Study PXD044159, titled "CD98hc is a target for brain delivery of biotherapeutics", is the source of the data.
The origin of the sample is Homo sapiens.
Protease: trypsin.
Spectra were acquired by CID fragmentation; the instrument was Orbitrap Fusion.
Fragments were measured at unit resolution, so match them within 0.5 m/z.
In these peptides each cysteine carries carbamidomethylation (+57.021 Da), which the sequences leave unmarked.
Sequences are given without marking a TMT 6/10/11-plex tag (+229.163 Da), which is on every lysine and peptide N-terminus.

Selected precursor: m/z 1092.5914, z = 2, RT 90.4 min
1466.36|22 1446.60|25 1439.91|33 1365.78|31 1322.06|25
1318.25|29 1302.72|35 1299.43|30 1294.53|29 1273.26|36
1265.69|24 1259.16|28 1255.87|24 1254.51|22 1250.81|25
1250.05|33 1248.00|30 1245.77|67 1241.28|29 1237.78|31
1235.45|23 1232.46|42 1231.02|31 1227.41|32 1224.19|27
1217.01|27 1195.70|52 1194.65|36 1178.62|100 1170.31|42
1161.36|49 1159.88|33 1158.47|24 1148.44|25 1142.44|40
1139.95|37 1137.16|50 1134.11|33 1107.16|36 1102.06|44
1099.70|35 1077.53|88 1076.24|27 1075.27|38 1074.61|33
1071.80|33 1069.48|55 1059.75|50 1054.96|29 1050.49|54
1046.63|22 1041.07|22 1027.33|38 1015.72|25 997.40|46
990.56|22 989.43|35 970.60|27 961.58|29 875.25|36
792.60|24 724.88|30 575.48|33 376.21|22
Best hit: VVCSSGAVGN[Deamidated]YSGGLAVK
Certainty: toss-up, 60%
Observed mass: 2183.168 Da
Peak assignments:
376.21 → y1
961.58 → a8
989.43 → b8
990.56 → b8 isotope
1046.63 → b9
1161.36 → b10
1195.70 → y10
1294.53 → y11
1365.78 → y12